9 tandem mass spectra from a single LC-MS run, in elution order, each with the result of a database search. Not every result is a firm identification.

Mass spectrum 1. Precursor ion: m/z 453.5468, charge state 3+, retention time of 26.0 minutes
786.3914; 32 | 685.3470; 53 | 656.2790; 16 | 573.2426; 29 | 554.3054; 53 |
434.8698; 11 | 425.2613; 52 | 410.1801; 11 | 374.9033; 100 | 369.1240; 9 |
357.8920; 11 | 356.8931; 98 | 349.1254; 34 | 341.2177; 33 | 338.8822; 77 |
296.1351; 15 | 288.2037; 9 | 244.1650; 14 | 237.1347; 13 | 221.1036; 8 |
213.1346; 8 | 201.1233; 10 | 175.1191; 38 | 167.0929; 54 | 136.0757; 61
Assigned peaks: [(175.12, "y1 +R"), (288.20, "y2 +I"), (425.26, "y3 +H"), (213.13, "y3++"), (554.31, "y4 +E"), (685.35, "y5 +M"), (786.39, "y6 +T"), (296.14, "b2 +H(+57.02)T"), (410.18, "b3 +N"), (573.24, "b4 +Y"), (656.28, "b5-H2O"), (167.09, "a1"), (136.08, "Y immonium")]
Proposed peptide: H(+57.02)TNYTMEHIR
Confidence: low
Alternatives: (+57.02)-HTNYTMEHIR, very low; (+57.02)-HTNYTMEHLR, very low

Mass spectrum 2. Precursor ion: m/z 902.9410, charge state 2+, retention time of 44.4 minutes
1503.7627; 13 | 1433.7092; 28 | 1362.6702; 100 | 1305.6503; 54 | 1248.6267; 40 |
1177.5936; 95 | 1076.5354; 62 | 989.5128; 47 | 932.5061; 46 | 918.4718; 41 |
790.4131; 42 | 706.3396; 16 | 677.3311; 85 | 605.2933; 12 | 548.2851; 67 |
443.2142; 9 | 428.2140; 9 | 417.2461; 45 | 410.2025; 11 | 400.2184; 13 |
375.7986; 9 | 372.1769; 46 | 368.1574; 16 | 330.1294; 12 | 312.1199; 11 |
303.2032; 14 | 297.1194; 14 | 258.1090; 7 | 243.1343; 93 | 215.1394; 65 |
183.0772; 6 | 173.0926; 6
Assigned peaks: [(303.20, "y2 +K(+27.99)K"), (417.25, "y3 +N"), (548.29, "y4 +M"), (677.33, "y5 +E"), (790.41, "y6 +I"), (918.47, "y7 +Q"), (989.51, "y8 +A"), (1076.54, "y9 +S"), (1177.59, "y10 +T"), (1248.63, "y11 +A"), (1305.65, "y12 +G"), (1362.67, "y13 +G"), (1433.71, "y14 +A"), (243.13, "b2 +LE"), (372.18, "b3 +E"), (443.21, "b4 +A"), (400.22, "y3-NH3"), (215.14, "a2"), (173.09, "internal-AT"), (258.11, "internal-EAG"), (312.12, "internal-EEA-H2O"), (330.13, "internal-EEA")]
Proposed peptide: LEEAGGATSAQIEMNK(+27.99)K
Confidence: high

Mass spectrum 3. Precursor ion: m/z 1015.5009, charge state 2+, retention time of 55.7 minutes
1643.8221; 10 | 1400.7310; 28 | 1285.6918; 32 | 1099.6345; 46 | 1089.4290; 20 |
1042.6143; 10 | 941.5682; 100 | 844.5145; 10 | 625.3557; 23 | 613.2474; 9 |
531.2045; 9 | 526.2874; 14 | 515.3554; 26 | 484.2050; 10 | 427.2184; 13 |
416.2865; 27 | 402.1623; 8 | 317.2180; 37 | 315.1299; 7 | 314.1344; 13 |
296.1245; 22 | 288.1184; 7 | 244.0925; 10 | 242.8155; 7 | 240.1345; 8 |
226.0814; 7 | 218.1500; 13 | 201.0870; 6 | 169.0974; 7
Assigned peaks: [(218.15, "y2 +AK"), (317.22, "y3 +V"), (416.29, "y4 +V"), (515.36, "y5 +V"), (844.51, "y8 +SEI"), (941.57, "y9 +P"), (1042.61, "y10 +T"), (1099.63, "y11 +G"), (1285.69, "y13 +GE"), (1400.73, "y14 +N(+0.98)"), (1643.82, "y16 +NE"), (1089.43, "b11"), (169.10, "b2-H2O"), (240.13, "b3-H2O"), (484.21, "b5-NH3"), (613.25, "b6-NH3"), (201.09, "internal-AE"), (226.08, "internal-EN-H2O"), (244.09, "internal-EN"), (288.12, "internal-SAE"), (296.12, "internal-PSE-H2O"), (314.13, "internal-PSE"), (315.13, "internal-AEN"), (402.16, "internal-SAEN"), (427.22, "internal-PSEI"), (526.29, "internal-PSEIV"), (625.36, "internal-PSEIVV")]
Proposed peptide: VSAENEN(+0.98)GEGTPSEIVVVAK
Confidence: very high

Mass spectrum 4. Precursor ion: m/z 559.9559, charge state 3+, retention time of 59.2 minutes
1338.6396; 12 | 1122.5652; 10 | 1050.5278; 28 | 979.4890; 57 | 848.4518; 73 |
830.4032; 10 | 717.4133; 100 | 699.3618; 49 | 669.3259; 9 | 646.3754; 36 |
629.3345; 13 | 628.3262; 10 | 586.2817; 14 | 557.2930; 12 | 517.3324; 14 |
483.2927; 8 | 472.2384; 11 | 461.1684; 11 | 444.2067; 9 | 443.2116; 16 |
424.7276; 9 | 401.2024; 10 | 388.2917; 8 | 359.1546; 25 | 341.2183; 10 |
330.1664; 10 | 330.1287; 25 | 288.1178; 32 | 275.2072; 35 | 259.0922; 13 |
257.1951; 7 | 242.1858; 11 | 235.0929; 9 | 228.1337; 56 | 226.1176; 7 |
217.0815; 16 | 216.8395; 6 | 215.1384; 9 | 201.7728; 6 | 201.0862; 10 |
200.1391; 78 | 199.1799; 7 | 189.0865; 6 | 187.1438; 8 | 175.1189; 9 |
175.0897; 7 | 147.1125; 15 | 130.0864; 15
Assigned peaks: [(147.11, "y1 +K"), (275.21, "y2 +K"), (388.29, "y3 +L"), (517.33, "y4 +E"), (646.38, "y5 +E"), (717.41, "y6 +A"), (848.45, "y7 +M"), (424.73, "y7++"), (979.49, "y8 +M"), (1050.53, "y9 +A"), (669.33, "y12++ +TDA"), (228.13, "b2 +(+27.99)-KA"), (341.22, "b3 +I"), (557.29, "b5 +TD"), (628.33, "b6 +A"), (699.36, "b7 +A"), (830.40, "b8 +M"), (130.09, "y1-NH3"), (257.20, "y2-H2O"), (200.14, "a2"), (187.14, "internal-IT-CO"), (189.09, "internal-TD-CO"), (201.09, "internal-AE"), (215.14, "internal-IT"), (217.08, "internal-TD"), (242.19, "internal-LK"), (259.09, "internal-EE"), (288.12, "internal-TDA"), (330.13, "internal-AEE"), (330.17, "internal-ITD"), (359.15, "internal-TDAA"), (401.20, "internal-AITD"), (443.21, "internal-AEEL"), (461.17, "internal-MAEE")]
Proposed peptide: (+27.99)-KAITDAAMMAEELKK
Confidence: moderate
Alternatives: K(+27.99)AITDAAMMAEELKK, very low

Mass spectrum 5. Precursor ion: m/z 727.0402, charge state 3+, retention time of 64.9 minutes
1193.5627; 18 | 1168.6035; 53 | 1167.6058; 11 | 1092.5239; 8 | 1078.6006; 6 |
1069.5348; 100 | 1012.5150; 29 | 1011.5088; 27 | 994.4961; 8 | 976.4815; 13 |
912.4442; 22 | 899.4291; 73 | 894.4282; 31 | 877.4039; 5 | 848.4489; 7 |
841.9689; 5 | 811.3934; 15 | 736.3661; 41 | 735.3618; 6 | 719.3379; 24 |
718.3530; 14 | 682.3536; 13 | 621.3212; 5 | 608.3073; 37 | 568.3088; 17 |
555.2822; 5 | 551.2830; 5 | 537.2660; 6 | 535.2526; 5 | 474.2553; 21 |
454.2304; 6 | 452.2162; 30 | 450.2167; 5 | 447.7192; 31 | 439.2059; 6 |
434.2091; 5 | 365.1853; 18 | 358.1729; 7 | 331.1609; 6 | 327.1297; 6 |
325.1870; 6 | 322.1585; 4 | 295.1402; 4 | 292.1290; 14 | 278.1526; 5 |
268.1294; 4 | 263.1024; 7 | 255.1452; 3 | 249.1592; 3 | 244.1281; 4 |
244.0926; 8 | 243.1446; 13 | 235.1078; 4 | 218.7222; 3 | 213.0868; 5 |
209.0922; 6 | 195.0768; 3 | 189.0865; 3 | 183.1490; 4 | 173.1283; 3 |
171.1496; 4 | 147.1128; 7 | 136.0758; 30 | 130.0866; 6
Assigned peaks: [(147.11, "y1 +K"), (278.15, "y2 +M"), (365.19, "y3 +S"), (452.22, "y4 +S"), (608.31, "y5 +K(+27.99)"), (736.37, "y6 +Q"), (899.43, "y7 +Y"), (450.22, "y7++"), (1012.52, "y8 +L"), (1069.53, "y9 +G"), (1168.60, "y10 +V"), (243.14, "b2 +NK"), (358.17, "b3 +D"), (568.31, "b5 +PL"), (682.35, "b6 +N"), (811.39, "b7 +E"), (912.44, "b8 +T"), (1011.51, "b9 +V"), (1167.61, "b11 +VG"), (130.09, "y1-NH3"), (434.21, "y4-H2O"), (718.35, "y6-H2O"), (719.34, "y6-NH3"), (551.28, "b5-NH3"), (894.43, "b8-H2O"), (447.72, "b8-H2O++"), (213.09, "internal-DP"), (244.09, "internal-NE"), (244.13, "internal-KD"), (292.13, "internal-YQ"), (325.19, "internal-PLN"), (331.16, "internal-K(+27.99)SS"), (454.23, "internal-PLNE"), (535.25, "internal-YQK(+27.99)S"), (136.08, "Y immonium")]
Proposed peptide: NKDPLNETVVGLYQK(+27.99)SSMK
Confidence: high

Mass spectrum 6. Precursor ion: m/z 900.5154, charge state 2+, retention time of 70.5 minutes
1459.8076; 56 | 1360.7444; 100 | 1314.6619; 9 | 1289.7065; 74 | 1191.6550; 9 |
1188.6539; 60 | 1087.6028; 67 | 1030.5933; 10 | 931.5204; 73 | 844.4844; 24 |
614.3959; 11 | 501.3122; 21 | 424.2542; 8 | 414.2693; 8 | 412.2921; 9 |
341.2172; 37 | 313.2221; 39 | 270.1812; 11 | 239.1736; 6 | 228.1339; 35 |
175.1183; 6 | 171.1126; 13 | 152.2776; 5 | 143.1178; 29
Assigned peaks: [(175.12, "y1 +R"), (501.31, "y4 +GK(+27.99)I"), (614.40, "y5 +I"), (844.48, "y7 +TE"), (931.52, "y8 +S"), (1030.59, "y9 +V"), (1087.60, "y10 +G"), (1188.65, "y11 +T"), (1289.71, "y12 +T"), (1360.74, "y13 +A"), (1459.81, "y14 +V"), (171.11, "b2 +AV"), (228.13, "b3 +G"), (341.22, "b4 +I"), (143.12, "a2"), (313.22, "a4"), (270.18, "internal-K(+27.99)I")]
Proposed peptide: AVGIVATTGVSTEIGK(+27.99)IR
Confidence: high

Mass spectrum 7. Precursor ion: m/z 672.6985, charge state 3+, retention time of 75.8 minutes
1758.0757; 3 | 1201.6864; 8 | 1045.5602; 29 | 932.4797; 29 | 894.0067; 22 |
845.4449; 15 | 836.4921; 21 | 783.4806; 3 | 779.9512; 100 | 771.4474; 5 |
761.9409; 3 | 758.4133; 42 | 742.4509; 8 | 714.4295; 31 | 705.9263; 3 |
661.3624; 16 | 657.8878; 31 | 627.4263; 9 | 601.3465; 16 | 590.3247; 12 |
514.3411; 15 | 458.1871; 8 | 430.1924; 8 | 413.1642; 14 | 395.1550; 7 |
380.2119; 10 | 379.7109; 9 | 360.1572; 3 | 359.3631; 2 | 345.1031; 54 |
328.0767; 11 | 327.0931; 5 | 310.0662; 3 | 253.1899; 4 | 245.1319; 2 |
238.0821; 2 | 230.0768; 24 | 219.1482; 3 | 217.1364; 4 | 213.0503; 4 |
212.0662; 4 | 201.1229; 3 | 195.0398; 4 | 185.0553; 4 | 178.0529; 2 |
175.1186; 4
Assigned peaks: [(175.12, "y1 +R"), (1201.69, "y11"), (601.35, "y11++"), (657.89, "y12++ +I"), (714.43, "y13++ +L"), (779.95, "y14++ +M"), (836.49, "y15++ +I"), (894.01, "y16++ +D"), (230.08, "b2 +DN"), (345.10, "b3 +D"), (458.19, "b4 +I"), (212.07, "b2-H2O"), (213.05, "b2-NH3"), (327.09, "b3-H2O"), (328.08, "b3-NH3"), (430.19, "a4"), (201.12, "internal-LS"), (217.14, "internal-IM-CO"), (245.13, "internal-IM"), (360.16, "internal-DIM")]
Proposed peptide: DNDIMLIKLSSP(+15.99)VTLNAR
Confidence: high

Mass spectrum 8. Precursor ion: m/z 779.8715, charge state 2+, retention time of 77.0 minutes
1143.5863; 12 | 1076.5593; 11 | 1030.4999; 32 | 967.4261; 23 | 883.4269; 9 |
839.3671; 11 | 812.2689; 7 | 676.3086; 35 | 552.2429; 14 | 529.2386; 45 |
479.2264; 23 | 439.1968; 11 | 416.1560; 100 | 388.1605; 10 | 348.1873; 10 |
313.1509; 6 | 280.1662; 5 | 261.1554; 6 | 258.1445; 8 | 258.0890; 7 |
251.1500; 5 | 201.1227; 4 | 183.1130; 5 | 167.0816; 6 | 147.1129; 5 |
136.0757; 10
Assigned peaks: [(147.11, "y1 +K"), (261.16, "y2 +N"), (348.19, "y3 +S"), (479.23, "y4 +M"), (883.43, "y7 +YQI"), (1030.50, "y8 +F"), (1143.59, "y9 +I"), (416.16, "b3 +(+27.99)-SYH"), (529.24, "b4 +I"), (676.31, "b5 +F"), (839.37, "b6 +Y"), (967.43, "b7 +Q"), (388.16, "a3"), (251.15, "internal-HI"), (439.20, "internal-FYQ"), (136.08, "Y immonium")]
Proposed peptide: (+27.99)-SYHIFYQIMSNK
Confidence: high

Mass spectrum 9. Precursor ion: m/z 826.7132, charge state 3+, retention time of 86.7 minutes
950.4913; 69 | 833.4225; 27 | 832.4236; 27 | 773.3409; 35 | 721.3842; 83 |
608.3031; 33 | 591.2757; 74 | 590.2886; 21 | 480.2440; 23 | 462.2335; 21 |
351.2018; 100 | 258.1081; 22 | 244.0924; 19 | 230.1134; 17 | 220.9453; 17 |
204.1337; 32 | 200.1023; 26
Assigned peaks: -
Proposed peptide: not identified

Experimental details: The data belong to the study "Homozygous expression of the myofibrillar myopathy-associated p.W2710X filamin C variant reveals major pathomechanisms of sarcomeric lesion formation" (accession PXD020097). Derived from Mus musculus. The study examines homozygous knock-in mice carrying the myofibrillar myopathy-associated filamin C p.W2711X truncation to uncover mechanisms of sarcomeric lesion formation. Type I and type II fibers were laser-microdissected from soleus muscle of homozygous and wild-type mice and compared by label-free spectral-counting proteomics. The sample: material: soleus muscle fiber sarcoplasm, laser-microdissected; extract: tryptic digest. The proteins were cleaved with trypsin. The mass spectrometer was Q Exactive.